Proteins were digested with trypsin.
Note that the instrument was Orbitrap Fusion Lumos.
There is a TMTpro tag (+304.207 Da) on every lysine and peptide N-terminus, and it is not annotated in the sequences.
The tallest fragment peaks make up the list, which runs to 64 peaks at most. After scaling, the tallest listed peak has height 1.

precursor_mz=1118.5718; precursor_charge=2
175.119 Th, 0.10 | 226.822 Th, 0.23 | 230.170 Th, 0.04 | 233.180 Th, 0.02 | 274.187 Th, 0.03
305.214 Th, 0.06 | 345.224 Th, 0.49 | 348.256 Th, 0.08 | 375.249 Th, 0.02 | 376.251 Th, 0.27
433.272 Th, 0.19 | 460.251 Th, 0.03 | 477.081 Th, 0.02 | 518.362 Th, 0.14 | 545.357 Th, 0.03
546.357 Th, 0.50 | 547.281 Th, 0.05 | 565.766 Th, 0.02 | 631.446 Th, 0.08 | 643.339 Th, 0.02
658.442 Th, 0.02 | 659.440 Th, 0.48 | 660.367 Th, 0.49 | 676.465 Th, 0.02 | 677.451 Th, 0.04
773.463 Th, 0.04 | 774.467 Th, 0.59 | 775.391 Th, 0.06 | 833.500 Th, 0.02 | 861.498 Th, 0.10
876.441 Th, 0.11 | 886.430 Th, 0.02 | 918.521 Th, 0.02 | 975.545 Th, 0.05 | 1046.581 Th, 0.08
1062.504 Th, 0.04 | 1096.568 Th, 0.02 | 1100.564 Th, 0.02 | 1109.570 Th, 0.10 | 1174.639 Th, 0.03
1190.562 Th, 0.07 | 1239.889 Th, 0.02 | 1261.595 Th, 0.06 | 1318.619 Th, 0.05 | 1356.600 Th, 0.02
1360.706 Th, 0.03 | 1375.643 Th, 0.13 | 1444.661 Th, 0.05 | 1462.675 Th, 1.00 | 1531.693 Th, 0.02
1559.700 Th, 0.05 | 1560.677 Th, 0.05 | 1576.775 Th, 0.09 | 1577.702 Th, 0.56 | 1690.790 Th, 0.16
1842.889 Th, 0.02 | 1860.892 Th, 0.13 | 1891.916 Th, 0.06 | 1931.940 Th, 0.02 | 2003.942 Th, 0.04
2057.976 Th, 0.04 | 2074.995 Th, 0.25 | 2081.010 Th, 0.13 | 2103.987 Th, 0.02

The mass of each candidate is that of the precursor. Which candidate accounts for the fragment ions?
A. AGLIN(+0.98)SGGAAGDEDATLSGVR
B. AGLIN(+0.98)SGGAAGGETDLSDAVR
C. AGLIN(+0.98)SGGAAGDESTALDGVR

Option B: AGLIN(+0.98)SGGAAGGETDLSDAVR. Tally of matched b and y ions: 21 for A, 30 for B and 21 for C.

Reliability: firm, 99%
Assigned peaks: y1 (175.119), y2 (274.187), cleaved tag (305.214), y3 (345.224), a1 (348.256), b1 (376.251), b2 (433.272), y4 (460.251), a3 (518.362), b3 (546.357), y5 (547.281), a4 (631.446), y6-NH3 (643.339), b4 (659.440), y6 (660.367), b5 (774.467), y7 (775.391), a6 (833.500), b6 (861.498), y8 (876.441), b7 (918.521), b8 (975.545), b9 (1046.581), y10 (1062.504), precursor-H2O^2 (1109.570), b11 (1174.639), y12 (1190.562), y13 (1261.595), y14 (1318.619), b13 (1360.706), y15 (1375.643), y16-H2O (1444.661), y16 (1462.675), y17-H2O (1559.700), y17-NH3 (1560.677), b15 (1576.775), y17 (1577.702), y18 (1690.790), y20-H2O (1842.889), y20 (1860.892), b18 (1891.916)